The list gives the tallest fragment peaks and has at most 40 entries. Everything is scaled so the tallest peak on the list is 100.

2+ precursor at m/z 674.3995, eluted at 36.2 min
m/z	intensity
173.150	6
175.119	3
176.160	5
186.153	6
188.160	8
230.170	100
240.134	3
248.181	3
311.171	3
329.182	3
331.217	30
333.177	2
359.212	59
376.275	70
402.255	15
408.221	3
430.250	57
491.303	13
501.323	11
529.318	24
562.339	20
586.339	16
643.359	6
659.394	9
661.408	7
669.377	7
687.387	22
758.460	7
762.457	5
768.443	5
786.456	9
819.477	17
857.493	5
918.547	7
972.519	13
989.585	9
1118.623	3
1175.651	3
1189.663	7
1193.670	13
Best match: [+229.1629]-EAVGTVADK[+229.1629] (99%)
Elemental formula: C53[13C]8H104N12[15N]2O19
Mass error: +2.5 ppm
Share of listed intensity explained: 88%
Bonds covered: 8 of 8
Precursor neutral mass: 1346.784 Da
Order not fixed by the main ion series: none
Fragment annotation:
ion	m/z
cleaved tag	230.170
y1	376.275
b1	359.212
b2	430.250
a1	331.217
b3	529.318
b5	687.387
y3	562.339
y6	819.477
b4	586.339
a2	402.255
y2	491.303
b8	972.519
a3	501.323
b6	786.456
a5	659.394
y8	989.585
b5-H2O	669.377
y4	661.408
y7	918.547
a6	758.460
b7	857.493
b6-H2O	768.443
y5	762.457
internal AVGT	329.182

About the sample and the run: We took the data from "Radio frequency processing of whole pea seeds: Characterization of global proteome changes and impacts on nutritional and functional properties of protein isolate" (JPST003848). Sample organism: Lathyrus oleraceus subsp. oleraceus. Conditions of this sample: material: seed protein isolate. The peptides come from proteins digested with trypsin. Instrument used: Q Exactive. Fragmentation used: HCD.